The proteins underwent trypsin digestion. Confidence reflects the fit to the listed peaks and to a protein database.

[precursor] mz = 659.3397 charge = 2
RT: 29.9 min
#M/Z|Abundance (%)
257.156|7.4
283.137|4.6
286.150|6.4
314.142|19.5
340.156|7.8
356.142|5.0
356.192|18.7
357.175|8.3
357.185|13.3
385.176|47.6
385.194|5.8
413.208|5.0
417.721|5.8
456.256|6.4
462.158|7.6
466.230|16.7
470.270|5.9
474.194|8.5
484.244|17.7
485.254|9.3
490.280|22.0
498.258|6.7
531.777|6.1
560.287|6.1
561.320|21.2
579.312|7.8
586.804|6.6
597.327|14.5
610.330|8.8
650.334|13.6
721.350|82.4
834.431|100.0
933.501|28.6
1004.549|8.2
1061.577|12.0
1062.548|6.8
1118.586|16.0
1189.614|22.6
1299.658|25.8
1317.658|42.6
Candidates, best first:
1) GAAGGAVLC(cam)AETLK	high, 99%
Modifications: carbamidomethylation on C9 | Monoisotopic mass: 1316.6758 Da | Error: -8.3 ppm | Matched intensity: 74% | Backbone bonds with an ion: 9 of 13 | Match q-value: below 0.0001 | Precursor neutral mass: 1316.665 Da | Stretches of unproven order: G1-A2, E11-K14
What each peak is:
286.15	a5
314.14	b5
357.19	a6
385.18	b6
417.72	y7++
456.26	a7
462.16	internal C(cam)AET
466.23	b7-H2O
474.19	internal LC(cam)AE
484.24	b7
490.28	y4
561.32	y5
579.31	b8-H2O
586.80	y12-NH3++
597.33	b8
650.33	prec-H2O++
721.35	y6
834.43	y7
933.50	y8
1004.55	y9
1061.58	y10
1118.59	y11
1189.61	y12